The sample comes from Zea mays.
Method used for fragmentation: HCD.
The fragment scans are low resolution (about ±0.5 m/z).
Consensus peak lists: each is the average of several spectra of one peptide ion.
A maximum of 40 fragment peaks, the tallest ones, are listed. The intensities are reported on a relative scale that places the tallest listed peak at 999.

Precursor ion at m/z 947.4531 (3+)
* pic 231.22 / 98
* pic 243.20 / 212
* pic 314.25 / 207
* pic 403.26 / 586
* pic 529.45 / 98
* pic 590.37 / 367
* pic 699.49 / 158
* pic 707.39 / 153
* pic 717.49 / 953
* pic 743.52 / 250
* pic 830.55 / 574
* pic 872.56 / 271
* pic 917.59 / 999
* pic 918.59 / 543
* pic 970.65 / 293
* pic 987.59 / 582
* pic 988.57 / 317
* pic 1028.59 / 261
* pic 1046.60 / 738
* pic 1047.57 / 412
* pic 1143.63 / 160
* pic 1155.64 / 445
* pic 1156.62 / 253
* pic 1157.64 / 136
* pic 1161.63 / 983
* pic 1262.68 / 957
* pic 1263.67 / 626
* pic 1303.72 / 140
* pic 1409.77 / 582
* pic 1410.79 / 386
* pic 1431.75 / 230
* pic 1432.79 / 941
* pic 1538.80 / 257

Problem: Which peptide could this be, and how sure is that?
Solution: {"LKQEMLEDPAFEFTDESLQWIDR": 0.99}

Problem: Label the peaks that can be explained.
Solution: 917.59 [y7]; 1161.63 [y9]; 1262.68 [y10]; 717.49 [y5]; 1046.60 [y8]; 1263.67 [y10 13C]; 403.26 [y3]; 987.59 [b8]; 1409.77 [y11]; 830.55 [y6]; 918.59 [y7 13C]; 1155.64 [b10]; 1047.57 [y8 13C]; 1410.79 [y11 13C]; 988.57 [b8 13C]; 970.65 [b8-NH3]; 872.56 [b7]; 1028.59 [y8-H2O]; 1538.80 [y12]; 1156.62 [b10 13C]; 743.52 [b6]; 1431.75 [b12]; 1143.63 [y9-H2O]; 699.49 [y5-H2O]; 707.39 [b12-H2O++]

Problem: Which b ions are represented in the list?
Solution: b6, b7, b8, b10 and b12.

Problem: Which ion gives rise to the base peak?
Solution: The peak at m/z 917.59 is assigned to y7, which represents the last 7 residues (SLQWIDR), charge 1+.

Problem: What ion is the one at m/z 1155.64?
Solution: Ion b10 is the peak at m/z 1155.64: the first 10 residues (LKQEMLEDPA), charge 1+.

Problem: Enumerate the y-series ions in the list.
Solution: y3, y5, y6, y7, y8, y9, y10, y11 and y12.